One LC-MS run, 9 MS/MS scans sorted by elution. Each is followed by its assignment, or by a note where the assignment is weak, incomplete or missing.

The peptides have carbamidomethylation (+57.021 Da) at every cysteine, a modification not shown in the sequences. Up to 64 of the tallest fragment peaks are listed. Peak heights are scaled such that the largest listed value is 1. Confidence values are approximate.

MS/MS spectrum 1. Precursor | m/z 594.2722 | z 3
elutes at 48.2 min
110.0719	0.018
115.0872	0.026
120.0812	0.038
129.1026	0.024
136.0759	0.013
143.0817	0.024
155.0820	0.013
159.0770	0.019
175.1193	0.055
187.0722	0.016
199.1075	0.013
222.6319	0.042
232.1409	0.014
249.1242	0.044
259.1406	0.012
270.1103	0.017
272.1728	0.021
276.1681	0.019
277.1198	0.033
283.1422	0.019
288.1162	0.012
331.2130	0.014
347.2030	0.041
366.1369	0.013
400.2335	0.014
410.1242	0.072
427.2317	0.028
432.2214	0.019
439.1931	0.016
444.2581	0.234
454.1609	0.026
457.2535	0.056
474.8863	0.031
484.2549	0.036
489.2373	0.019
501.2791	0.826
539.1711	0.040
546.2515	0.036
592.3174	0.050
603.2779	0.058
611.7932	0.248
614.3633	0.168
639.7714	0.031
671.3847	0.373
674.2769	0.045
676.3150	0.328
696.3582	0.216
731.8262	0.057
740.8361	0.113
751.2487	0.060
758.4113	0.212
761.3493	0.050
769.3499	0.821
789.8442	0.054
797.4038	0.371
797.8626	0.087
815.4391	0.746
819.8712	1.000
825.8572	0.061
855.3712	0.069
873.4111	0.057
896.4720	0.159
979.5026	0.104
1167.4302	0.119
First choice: AATGEEGEAQGSGLGPATR with a sodium ion in place of a proton (+21.982 Da); the site is not settled
Confidence: 90%
Other possibilities: none
Fragment ions:
110.0719	0.018 [unassigned]
115.0872	0.026 [a_2]
120.0812	0.038 [unassigned]
129.1026	0.024 [unassigned]
136.0759	0.013 [unassigned]
143.0817	0.024 [b_2]
155.0820	0.013 [internal GP]
159.0770	0.019 [internal TG]
175.1193	0.055 [y_1]
187.0722	0.016 [internal GE]
199.1075	0.013 [unassigned]
222.6319	0.042 [y_4^2+]
232.1409	0.014 [unassigned]
249.1242	0.044 [unassigned]
259.1406	0.012 [y_2-NH3]
270.1103	0.017 [unassigned]
272.1728	0.021 [unassigned]
276.1681	0.019 [y_2]
277.1198	0.033 [unassigned]
283.1422	0.019 [b_4-H2O]
288.1162	0.012 [unassigned]
331.2130	0.014 [unassigned]
347.2030	0.041 [y_3]
366.1369	0.013 [unassigned]
400.2335	0.014 [unassigned]
410.1242	0.072 [unassigned]
427.2317	0.028 [y_4-NH3]
432.2214	0.019 [unassigned]
439.1931	0.016 [unassigned]
444.2581	0.234 [y_4]
454.1609	0.026 [unassigned]
457.2535	0.056 [unassigned]
474.8863	0.031 [unassigned]
484.2549	0.036 [y_5-NH3]
489.2373	0.019 [unassigned]
501.2791	0.826 [y_5]
539.1711	0.040 [unassigned]
546.2515	0.036 [unassigned]
592.3174	0.050 [unassigned]
603.2779	0.058 [y_13-NH3^2+]
611.7932	0.248 [y_13^2+]
614.3633	0.168 [y_6]
639.7714	0.031 [unassigned]
671.3847	0.373 [y_7]
674.2769	0.045 [unassigned]
676.3150	0.328 [y_14^2+]
696.3582	0.216 [unassigned]
731.8262	0.057 [y_15-H2O^2+]
740.8361	0.113 [y_15^2+]
751.2487	0.060 [unassigned]
758.4113	0.212 [y_8]
761.3493	0.050 [unassigned]
769.3499	0.821 [y_16^2+]
789.8442	0.054 [unassigned]
797.4038	0.371 [unassigned]
797.8626	0.087 [unassigned]
815.4391	0.746 [y_9]
819.8712	1.000 [y_17^2+]
825.8572	0.061 [unassigned]
855.3712	0.069 [unassigned]
873.4111	0.057 [unassigned]
896.4720	0.159 [unassigned]
979.5026	0.104 [unassigned]
1167.4302	0.119 [unassigned]

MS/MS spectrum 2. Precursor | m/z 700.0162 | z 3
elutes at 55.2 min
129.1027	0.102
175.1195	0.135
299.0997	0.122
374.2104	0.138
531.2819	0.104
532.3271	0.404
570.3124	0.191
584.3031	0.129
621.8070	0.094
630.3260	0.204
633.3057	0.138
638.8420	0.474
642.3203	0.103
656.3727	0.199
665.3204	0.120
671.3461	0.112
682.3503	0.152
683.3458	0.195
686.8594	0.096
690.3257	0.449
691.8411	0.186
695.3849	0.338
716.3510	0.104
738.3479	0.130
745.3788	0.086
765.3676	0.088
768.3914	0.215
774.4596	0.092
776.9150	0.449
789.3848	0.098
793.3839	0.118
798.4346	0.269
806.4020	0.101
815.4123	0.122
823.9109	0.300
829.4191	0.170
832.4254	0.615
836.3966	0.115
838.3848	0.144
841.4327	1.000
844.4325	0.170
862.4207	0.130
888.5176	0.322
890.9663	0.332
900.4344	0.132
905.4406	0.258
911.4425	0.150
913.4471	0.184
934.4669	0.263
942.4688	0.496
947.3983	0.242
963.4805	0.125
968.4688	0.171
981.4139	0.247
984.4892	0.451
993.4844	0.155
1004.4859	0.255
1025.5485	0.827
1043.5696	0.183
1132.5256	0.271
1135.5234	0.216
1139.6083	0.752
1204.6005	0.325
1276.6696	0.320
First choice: N[Deamidated]GGSVEYLHNHNNKPFIR selected as M+1
Confidence: 90%
Other possibilities: none
Chemical formula: C92H137N29O28
Fragment ions:
129.1027	0.102 [unassigned]
175.1195	0.135 [y_1]
299.0997	0.122 [b_4-H2O]
374.2104	0.138 [unassigned]
531.2819	0.104 [unassigned]
532.3271	0.404 [y_4]
570.3124	0.191 [y_9^2+]
584.3031	0.129 [unassigned]
621.8070	0.094 [unassigned]
630.3260	0.204 [y_10-NH3^2+]
633.3057	0.138 [unassigned]
638.8420	0.474 [y_10^2+]
642.3203	0.103 [unassigned]
656.3727	0.199 [unassigned]
665.3204	0.120 [unassigned]
671.3461	0.112 [unassigned]
682.3503	0.152 [unassigned]
683.3458	0.195 [unassigned]
686.8594	0.096 [y_11-NH3^2+]
690.3257	0.449 [unassigned]
691.8411	0.186 [unassigned]
695.3849	0.338 [y_11^2+]
716.3510	0.104 [unassigned]
738.3479	0.130 [unassigned]
745.3788	0.086 [unassigned]
765.3676	0.088 [unassigned]
768.3914	0.215 [y_12-NH3^2+]
774.4596	0.092 [y_6]
776.9150	0.449 [y_12^2+]
789.3848	0.098 [unassigned]
793.3839	0.118 [unassigned]
798.4346	0.269 [unassigned]
806.4020	0.101 [unassigned]
815.4123	0.122 [unassigned]
823.9109	0.300 [unassigned]
829.4191	0.170 [unassigned]
832.4254	0.615 [y_13-H2O^2+]
836.3966	0.115 [unassigned]
838.3848	0.144 [unassigned]
841.4327	1.000 [y_13^2+]
844.4325	0.170 [unassigned]
862.4207	0.130 [unassigned]
888.5176	0.322 [y_7]
890.9663	0.332 [y_14^2+]
900.4344	0.132 [unassigned]
905.4406	0.258 [unassigned]
911.4425	0.150 [unassigned]
913.4471	0.184 [unassigned]
934.4669	0.263 [y_15^2+]
942.4688	0.496 [unassigned]
947.3983	0.242 [unassigned]
963.4805	0.125 [unassigned]
968.4688	0.171 [unassigned]
981.4139	0.247 [unassigned]
984.4892	0.451 [unassigned]
993.4844	0.155 [unassigned]
1004.4859	0.255 [unassigned]
1025.5485	0.827 [y_8]
1043.5696	0.183 [unassigned]
1132.5256	0.271 [unassigned]
1135.5234	0.216 [unassigned]
1139.6083	0.752 [y_9]
1204.6005	0.325 [unassigned]
1276.6696	0.320 [y_10]

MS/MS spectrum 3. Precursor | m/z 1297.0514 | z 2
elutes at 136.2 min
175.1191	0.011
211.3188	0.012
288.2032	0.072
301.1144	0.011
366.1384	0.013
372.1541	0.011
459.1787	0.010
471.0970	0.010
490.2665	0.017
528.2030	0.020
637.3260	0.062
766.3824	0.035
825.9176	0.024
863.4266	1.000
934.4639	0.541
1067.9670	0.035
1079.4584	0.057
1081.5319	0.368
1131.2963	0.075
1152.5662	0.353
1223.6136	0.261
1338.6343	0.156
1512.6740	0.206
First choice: GGDAASSGTCSESSDAAFAPEFSDLR selected as M+1
Confidence: 99%
Other possibilities: none
Chemical formula: C105H158N30O45S
Fragment ions:
175.1191	0.011 [y_1]
211.3188	0.012 [unassigned]
288.2032	0.072 [y_2]
301.1144	0.011 [b_4]
366.1384	0.013 [unassigned]
372.1541	0.011 [b_5]
459.1787	0.010 [b_6]
471.0970	0.010 [unassigned]
490.2665	0.017 [y_4]
528.2030	0.020 [b_7-H2O]
637.3260	0.062 [y_5]
766.3824	0.035 [y_6]
825.9176	0.024 [unassigned]
863.4266	1.000 [y_7]
934.4639	0.541 [y_8]
1067.9670	0.035 [unassigned]
1079.4584	0.057 [unassigned]
1081.5319	0.368 [y_9]
1131.2963	0.075 [unassigned]
1152.5662	0.353 [y_10]
1223.6136	0.261 [y_11]
1338.6343	0.156 [y_12]
1512.6740	0.206 [y_14]

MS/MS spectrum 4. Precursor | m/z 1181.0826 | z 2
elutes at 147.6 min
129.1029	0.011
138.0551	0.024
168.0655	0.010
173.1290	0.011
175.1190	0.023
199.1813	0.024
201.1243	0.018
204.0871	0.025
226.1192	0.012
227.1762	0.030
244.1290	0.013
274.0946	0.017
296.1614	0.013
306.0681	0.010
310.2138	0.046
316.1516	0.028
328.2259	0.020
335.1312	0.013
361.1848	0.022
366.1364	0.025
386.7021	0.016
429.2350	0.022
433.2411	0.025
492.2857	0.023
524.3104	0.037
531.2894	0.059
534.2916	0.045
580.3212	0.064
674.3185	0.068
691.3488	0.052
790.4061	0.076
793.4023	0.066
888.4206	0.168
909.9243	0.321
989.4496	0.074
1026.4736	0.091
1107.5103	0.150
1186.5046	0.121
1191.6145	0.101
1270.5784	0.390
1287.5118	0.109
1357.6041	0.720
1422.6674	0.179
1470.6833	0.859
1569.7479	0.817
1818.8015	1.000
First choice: ILTVDPPTTGEEWQCVTSQAK selected as M+1
Confidence: 90%
Other possibilities: none
Chemical formula: C102H162N26O36S
Fragment ions:
129.1029	0.011 [y_1-H2O]
138.0551	0.024 [unassigned]
168.0655	0.010 [unassigned]
173.1290	0.011 [unassigned]
175.1190	0.023 [unassigned]
199.1813	0.024 [a_2]
201.1243	0.018 [y_2-NH3]
204.0871	0.025 [unassigned]
226.1192	0.012 [unassigned]
227.1762	0.030 [b_2]
244.1290	0.013 [unassigned]
274.0946	0.017 [unassigned]
296.1614	0.013 [internal PPT]
306.0681	0.010 [unassigned]
310.2138	0.046 [b_3-H2O]
316.1516	0.028 [internal TVD]
328.2259	0.020 [b_3]
335.1312	0.013 [unassigned]
361.1848	0.022 [unassigned]
366.1364	0.025 [unassigned]
386.7021	0.016 [unassigned]
429.2350	0.022 [internal LTVD]
433.2411	0.025 [y_4]
492.2857	0.023 [unassigned]
524.3104	0.037 [b_5-H2O]
531.2894	0.059 [unassigned]
534.2916	0.045 [y_5]
580.3212	0.064 [unassigned]
674.3185	0.068 [unassigned]
691.3488	0.052 [unassigned]
790.4061	0.076 [unassigned]
793.4023	0.066 [y_7]
888.4206	0.168 [unassigned]
909.9243	0.321 [y_16^2+]
989.4496	0.074 [unassigned]
1026.4736	0.091 [unassigned]
1107.5103	0.150 [y_9]
1186.5046	0.121 [unassigned]
1191.6145	0.101 [unassigned]
1270.5784	0.390 [unassigned]
1287.5118	0.109 [unassigned]
1357.6041	0.720 [unassigned]
1422.6674	0.179 [unassigned]
1470.6833	0.859 [unassigned]
1569.7479	0.817 [unassigned]
1818.8015	1.000 [y_16]

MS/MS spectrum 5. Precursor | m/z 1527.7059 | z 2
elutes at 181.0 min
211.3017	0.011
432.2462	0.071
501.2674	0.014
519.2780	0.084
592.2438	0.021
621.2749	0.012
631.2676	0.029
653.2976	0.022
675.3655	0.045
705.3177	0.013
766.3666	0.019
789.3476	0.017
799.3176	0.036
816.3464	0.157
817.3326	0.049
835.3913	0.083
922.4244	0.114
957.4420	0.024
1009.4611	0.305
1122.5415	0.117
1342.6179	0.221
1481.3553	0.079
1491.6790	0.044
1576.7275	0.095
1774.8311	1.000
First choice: ELYNENACATLPTSFGYISSCGVSPSTK selected as M+1
Confidence: 90%
Other possibilities: none
Chemical formula: C131H201N33O47S2
Fragment ions:
211.3017	0.011 [unassigned]
432.2462	0.071 [y_4]
501.2674	0.014 [y_5-H2O]
519.2780	0.084 [y_5]
592.2438	0.021 [unassigned]
621.2749	0.012 [unassigned]
631.2676	0.029 [b_5-H2O]
653.2976	0.022 [unassigned]
675.3655	0.045 [y_7]
705.3177	0.013 [unassigned]
766.3666	0.019 [unassigned]
789.3476	0.017 [unassigned]
799.3176	0.036 [unassigned]
816.3464	0.157 [b_7-H2O]
817.3326	0.049 [b_7-NH3]
835.3913	0.083 [y_8]
922.4244	0.114 [y_9]
957.4420	0.024 [unassigned]
1009.4611	0.305 [y_10]
1122.5415	0.117 [y_11]
1342.6179	0.221 [y_13]
1481.3553	0.079 [unassigned]
1491.6790	0.044 [unassigned]
1576.7275	0.095 [y_15]
1774.8311	1.000 [y_17]

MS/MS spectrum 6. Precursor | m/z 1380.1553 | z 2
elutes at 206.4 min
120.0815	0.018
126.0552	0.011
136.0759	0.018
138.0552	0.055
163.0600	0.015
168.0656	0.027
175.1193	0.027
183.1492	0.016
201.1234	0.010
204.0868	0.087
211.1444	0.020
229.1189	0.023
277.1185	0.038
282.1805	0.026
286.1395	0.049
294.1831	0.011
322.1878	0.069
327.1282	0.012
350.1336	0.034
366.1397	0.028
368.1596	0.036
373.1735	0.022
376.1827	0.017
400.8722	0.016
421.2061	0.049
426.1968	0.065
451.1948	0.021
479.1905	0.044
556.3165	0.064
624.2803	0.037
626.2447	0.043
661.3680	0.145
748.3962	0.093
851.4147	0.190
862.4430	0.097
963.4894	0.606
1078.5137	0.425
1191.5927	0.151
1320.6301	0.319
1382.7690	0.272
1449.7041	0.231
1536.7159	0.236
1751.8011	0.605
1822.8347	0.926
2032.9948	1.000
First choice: VEGYFEPIATNSEEIDTNSPIEFR selected as M+2
Confidence: 99%
Other possibilities: none
Chemical formula: C122H181N29O44
Fragment ions:
120.0815	0.018 [imm F]
126.0552	0.011 [unassigned]
136.0759	0.018 [imm Y]
138.0552	0.055 [unassigned]
163.0600	0.015 [unassigned]
168.0656	0.027 [unassigned]
175.1193	0.027 [y_1]
183.1492	0.016 [internal PI-CO]
201.1234	0.010 [a_2]
204.0868	0.087 [unassigned]
211.1444	0.020 [internal PI]
229.1189	0.023 [b_2]
277.1185	0.038 [internal FE]
282.1805	0.026 [internal PIA]
286.1395	0.049 [b_3]
294.1831	0.011 [unassigned]
322.1878	0.069 [y_2]
327.1282	0.012 [unassigned]
350.1336	0.034 [internal EGY]
366.1397	0.028 [unassigned]
368.1596	0.036 [internal GYF]
373.1735	0.022 [unassigned]
376.1827	0.017 [unassigned]
400.8722	0.016 [unassigned]
421.2061	0.049 [unassigned]
426.1968	0.065 [unassigned]
451.1948	0.021 [unassigned]
479.1905	0.044 [unassigned]
556.3165	0.064 [unassigned]
624.2803	0.037 [unassigned]
626.2447	0.043 [unassigned]
661.3680	0.145 [y_5]
748.3962	0.093 [y_6]
851.4147	0.190 [unassigned]
862.4430	0.097 [y_7]
963.4894	0.606 [y_8]
1078.5137	0.425 [y_9]
1191.5927	0.151 [y_10]
1320.6301	0.319 [y_11]
1382.7690	0.272 [unassigned]
1449.7041	0.231 [y_12]
1536.7159	0.236 [y_13]
1751.8011	0.605 [y_15]
1822.8347	0.926 [y_16]
2032.9948	1.000 [y_18]

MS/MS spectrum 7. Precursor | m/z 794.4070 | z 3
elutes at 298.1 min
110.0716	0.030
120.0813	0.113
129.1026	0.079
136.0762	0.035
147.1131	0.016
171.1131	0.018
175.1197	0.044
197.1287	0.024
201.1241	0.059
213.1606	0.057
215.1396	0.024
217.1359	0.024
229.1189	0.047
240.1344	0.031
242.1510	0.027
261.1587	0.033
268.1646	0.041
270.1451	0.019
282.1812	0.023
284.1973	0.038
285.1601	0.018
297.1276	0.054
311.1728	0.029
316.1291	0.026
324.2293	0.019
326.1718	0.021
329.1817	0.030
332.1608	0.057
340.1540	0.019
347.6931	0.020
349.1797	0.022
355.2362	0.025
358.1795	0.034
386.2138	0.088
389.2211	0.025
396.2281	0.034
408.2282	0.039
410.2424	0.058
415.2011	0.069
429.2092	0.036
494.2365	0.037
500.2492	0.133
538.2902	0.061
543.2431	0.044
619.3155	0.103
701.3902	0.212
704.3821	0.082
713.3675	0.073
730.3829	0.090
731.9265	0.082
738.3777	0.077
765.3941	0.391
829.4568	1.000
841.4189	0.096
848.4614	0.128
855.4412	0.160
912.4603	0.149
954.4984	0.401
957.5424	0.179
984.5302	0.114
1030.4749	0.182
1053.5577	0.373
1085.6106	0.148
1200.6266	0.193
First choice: [Delta:H(2)C(2)]-SAFPAVQAAPSFPTAFPM[Oxidation]IFGGK
Confidence: 40%
Other possibilities: anything else, probability 60%
Fragment ions:
110.0716	0.030 [unassigned]
120.0813	0.113 [imm F]
129.1026	0.079 [y_1-H2O]
136.0762	0.035 [unassigned]
147.1131	0.016 [y_1]
171.1131	0.018 [unassigned]
175.1197	0.044 [unassigned]
197.1287	0.024 [unassigned]
201.1241	0.059 [unassigned]
213.1606	0.057 [unassigned]
215.1396	0.024 [unassigned]
217.1359	0.024 [unassigned]
229.1189	0.047 [unassigned]
240.1344	0.031 [unassigned]
242.1510	0.027 [unassigned]
261.1587	0.033 [y_3]
268.1646	0.041 [unassigned]
270.1451	0.019 [unassigned]
282.1812	0.023 [unassigned]
284.1973	0.038 [unassigned]
285.1601	0.018 [unassigned]
297.1276	0.054 [unassigned]
311.1728	0.029 [unassigned]
316.1291	0.026 [unassigned]
324.2293	0.019 [unassigned]
326.1718	0.021 [unassigned]
329.1817	0.030 [unassigned]
332.1608	0.057 [b_3]
340.1540	0.019 [unassigned]
347.6931	0.020 [unassigned]
349.1797	0.022 [unassigned]
355.2362	0.025 [unassigned]
358.1795	0.034 [unassigned]
386.2138	0.088 [unassigned]
389.2211	0.025 [unassigned]
396.2281	0.034 [unassigned]
408.2282	0.039 [y_4]
410.2424	0.058 [unassigned]
415.2011	0.069 [unassigned]
429.2092	0.036 [b_4]
494.2365	0.037 [unassigned]
500.2492	0.133 [b_5]
538.2902	0.061 [unassigned]
543.2431	0.044 [unassigned]
619.3155	0.103 [unassigned]
701.3902	0.212 [unassigned]
704.3821	0.082 [unassigned]
713.3675	0.073 [unassigned]
730.3829	0.090 [unassigned]
731.9265	0.082 [unassigned]
738.3777	0.077 [unassigned]
765.3941	0.391 [y_7]
829.4568	1.000 [unassigned]
841.4189	0.096 [unassigned]
848.4614	0.128 [y_8-CH4SO]
855.4412	0.160 [unassigned]
912.4603	0.149 [y_8]
954.4984	0.401 [unassigned]
957.5424	0.179 [unassigned]
984.5302	0.114 [unassigned]
1030.4749	0.182 [unassigned]
1053.5577	0.373 [unassigned]
1085.6106	0.148 [unassigned]
1200.6266	0.193 [b_12]

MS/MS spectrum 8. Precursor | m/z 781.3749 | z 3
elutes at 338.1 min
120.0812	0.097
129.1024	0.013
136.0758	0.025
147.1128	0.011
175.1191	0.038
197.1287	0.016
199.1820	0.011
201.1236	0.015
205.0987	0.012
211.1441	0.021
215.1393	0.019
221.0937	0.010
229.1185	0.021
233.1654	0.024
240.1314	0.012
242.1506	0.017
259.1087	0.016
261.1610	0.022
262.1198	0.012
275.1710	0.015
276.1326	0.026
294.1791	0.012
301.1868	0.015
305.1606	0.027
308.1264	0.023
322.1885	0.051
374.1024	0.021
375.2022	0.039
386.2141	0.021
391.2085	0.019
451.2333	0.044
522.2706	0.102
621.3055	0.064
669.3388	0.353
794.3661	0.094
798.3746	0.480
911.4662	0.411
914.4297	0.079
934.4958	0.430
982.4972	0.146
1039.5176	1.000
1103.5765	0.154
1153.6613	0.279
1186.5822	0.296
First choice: LFNVM[Oxidation]N[Deamidated]GSQFFGALEFAEFR selected as M+1
Confidence: 80%
Other possibilities: LFNVM[Oxidation]NGSQFFGALEFAEFR selected as M+2, probability 5%; anything else, probability 15%
Deamidation and a 13C precursor both add about 1 Da.
Fragment ions, taking the likeliest candidate:
120.0812	0.097 [imm F]
129.1024	0.013 [unassigned]
136.0758	0.025 [unassigned]
147.1128	0.011 [unassigned]
175.1191	0.038 [y_1]
197.1287	0.016 [unassigned]
199.1820	0.011 [unassigned]
201.1236	0.015 [unassigned]
205.0987	0.012 [internal FG]
211.1441	0.021 [unassigned]
215.1393	0.019 [unassigned]
221.0937	0.010 [unassigned]
229.1185	0.021 [unassigned]
233.1654	0.024 [a_2]
240.1314	0.012 [unassigned]
242.1506	0.017 [internal GAL]
259.1087	0.016 [unassigned]
261.1610	0.022 [b_2]
262.1198	0.012 [internal FN]
275.1710	0.015 [unassigned]
276.1326	0.026 [internal QF]
294.1791	0.012 [unassigned]
301.1868	0.015 [unassigned]
305.1606	0.027 [y_2-NH3]
308.1264	0.023 [unassigned]
322.1885	0.051 [y_2]
374.1024	0.021 [unassigned]
375.2022	0.039 [b_3]
386.2141	0.021 [unassigned]
391.2085	0.019 [unassigned]
451.2333	0.044 [y_3]
522.2706	0.102 [y_4]
621.3055	0.064 [b_5]
669.3388	0.353 [y_5]
794.3661	0.094 [unassigned]
798.3746	0.480 [y_6]
911.4662	0.411 [y_7]
914.4297	0.079 [unassigned]
934.4958	0.430 [unassigned]
982.4972	0.146 [y_8]
1039.5176	1.000 [y_9]
1103.5765	0.154 [unassigned]
1153.6613	0.279 [unassigned]
1186.5822	0.296 [y_10]

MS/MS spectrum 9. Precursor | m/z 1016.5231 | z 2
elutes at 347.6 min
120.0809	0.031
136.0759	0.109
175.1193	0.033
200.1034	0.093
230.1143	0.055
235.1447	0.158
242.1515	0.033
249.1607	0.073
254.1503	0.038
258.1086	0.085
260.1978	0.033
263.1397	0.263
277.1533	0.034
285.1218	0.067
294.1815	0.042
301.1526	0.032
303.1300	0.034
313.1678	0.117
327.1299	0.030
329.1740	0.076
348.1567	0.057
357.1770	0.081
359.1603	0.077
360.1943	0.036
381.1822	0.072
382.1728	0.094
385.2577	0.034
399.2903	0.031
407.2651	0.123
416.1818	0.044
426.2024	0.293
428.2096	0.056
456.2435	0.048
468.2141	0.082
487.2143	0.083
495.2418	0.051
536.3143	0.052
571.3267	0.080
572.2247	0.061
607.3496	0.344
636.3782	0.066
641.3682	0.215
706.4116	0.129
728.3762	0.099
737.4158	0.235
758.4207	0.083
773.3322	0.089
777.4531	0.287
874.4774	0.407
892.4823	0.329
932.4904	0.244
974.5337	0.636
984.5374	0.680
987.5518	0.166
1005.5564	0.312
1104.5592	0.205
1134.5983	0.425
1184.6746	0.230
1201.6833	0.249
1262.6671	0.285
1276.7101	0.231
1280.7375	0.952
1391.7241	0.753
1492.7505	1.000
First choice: YVYITEQELDAVAEFLK selected as M+1
Confidence: 99%
Other possibilities: none
Chemical formula: C95H143N19O30
Fragment ions:
120.0809	0.031 [imm F]
136.0759	0.109 [imm Y]
175.1193	0.033 [unassigned]
200.1034	0.093 [unassigned]
230.1143	0.055 [internal EQ-CO]
235.1447	0.158 [a_2]
242.1515	0.033 [internal AVA]
249.1607	0.073 [internal YI-CO]
254.1503	0.038 [unassigned]
258.1086	0.085 [internal EQ]
260.1978	0.033 [y_2]
263.1397	0.263 [b_2]
277.1533	0.034 [internal YI]
285.1218	0.067 [unassigned]
294.1815	0.042 [unassigned]
301.1526	0.032 [unassigned]
303.1300	0.034 [unassigned]
313.1678	0.117 [unassigned]
327.1299	0.030 [unassigned]
329.1740	0.076 [unassigned]
348.1567	0.057 [internal AEF]
357.1770	0.081 [internal DAVA]
359.1603	0.077 [internal TEQ]
360.1943	0.036 [unassigned]
381.1822	0.072 [unassigned]
382.1728	0.094 [unassigned]
385.2577	0.034 [unassigned]
399.2903	0.031 [unassigned]
407.2651	0.123 [y_3]
416.1818	0.044 [unassigned]
426.2024	0.293 [b_3]
428.2096	0.056 [unassigned]
456.2435	0.048 [unassigned]
468.2141	0.082 [unassigned]
487.2143	0.083 [unassigned]
495.2418	0.051 [unassigned]
536.3143	0.052 [y_4]
571.3267	0.080 [unassigned]
572.2247	0.061 [unassigned]
607.3496	0.344 [y_5]
636.3782	0.066 [unassigned]
641.3682	0.215 [unassigned]
706.4116	0.129 [y_6]
728.3762	0.099 [unassigned]
737.4158	0.235 [unassigned]
758.4207	0.083 [unassigned]
773.3322	0.089 [unassigned]
777.4531	0.287 [y_7]
874.4774	0.407 [y_8-H2O]
892.4823	0.329 [y_8]
932.4904	0.244 [unassigned]
974.5337	0.636 [unassigned]
984.5374	0.680 [unassigned]
987.5518	0.166 [y_9-H2O]
1005.5564	0.312 [y_9]
1104.5592	0.205 [unassigned]
1134.5983	0.425 [y_10]
1184.6746	0.230 [unassigned]
1201.6833	0.249 [unassigned]
1262.6671	0.285 [y_11]
1276.7101	0.231 [unassigned]
1280.7375	0.952 [unassigned]
1391.7241	0.753 [y_12]
1492.7505	1.000 [y_13]

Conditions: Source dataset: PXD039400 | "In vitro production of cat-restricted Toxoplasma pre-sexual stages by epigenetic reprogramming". The study's record names Homo sapiens and Toxoplasma gondii RH. Infected human fibroblasts were lysed in cell lysis buffer. Proteins were stacked on a NuPAGE gel and digested in-gel with trypsin. NanoLC-MS/MS used a 200 cm µPAC column, a 360-min gradient and a Q Exactive HF. The protease here was trypsin. Instrument used: Q Exactive HF.